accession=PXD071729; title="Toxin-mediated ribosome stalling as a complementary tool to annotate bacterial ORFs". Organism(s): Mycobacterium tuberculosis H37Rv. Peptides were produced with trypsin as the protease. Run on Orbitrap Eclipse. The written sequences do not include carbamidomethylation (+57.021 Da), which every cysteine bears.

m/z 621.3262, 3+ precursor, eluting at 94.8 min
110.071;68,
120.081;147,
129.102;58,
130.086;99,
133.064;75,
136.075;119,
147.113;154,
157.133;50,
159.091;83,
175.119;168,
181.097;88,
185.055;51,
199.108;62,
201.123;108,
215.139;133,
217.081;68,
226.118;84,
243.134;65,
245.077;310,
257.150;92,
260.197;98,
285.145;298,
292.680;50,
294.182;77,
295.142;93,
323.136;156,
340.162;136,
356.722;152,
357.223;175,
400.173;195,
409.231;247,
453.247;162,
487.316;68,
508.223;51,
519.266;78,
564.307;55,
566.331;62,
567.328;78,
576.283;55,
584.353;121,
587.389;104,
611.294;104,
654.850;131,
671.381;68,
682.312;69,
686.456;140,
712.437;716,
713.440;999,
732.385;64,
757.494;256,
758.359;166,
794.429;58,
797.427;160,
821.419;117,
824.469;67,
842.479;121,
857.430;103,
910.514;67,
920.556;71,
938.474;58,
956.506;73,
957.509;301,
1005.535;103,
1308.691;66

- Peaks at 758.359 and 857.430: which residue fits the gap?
  Peak-to-peak difference 99.071; matches valine (V), residue mass 99.068.

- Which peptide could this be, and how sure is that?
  {"ELAHLEQLAVFSDPHR": "almost certain"}

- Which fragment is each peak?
  110.071 = H immonium, 120.081 = F immonium, 175.119 = y1, 215.139 = a2, 226.118 = b4(2+), 243.134 = b2, 409.231 = y3, 564.307 = b5, 611.294 = y5, 758.359 = y6, 821.419 = b7, 857.430 = y7, 1005.535 = b9

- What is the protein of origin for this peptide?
  Conserved protein (Rv1593c, O06597), residues 76 to 91.

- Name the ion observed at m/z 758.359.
  The signal at m/z 758.359 is annotated y6: the last 6 residues (FSDPHR), charge 1+.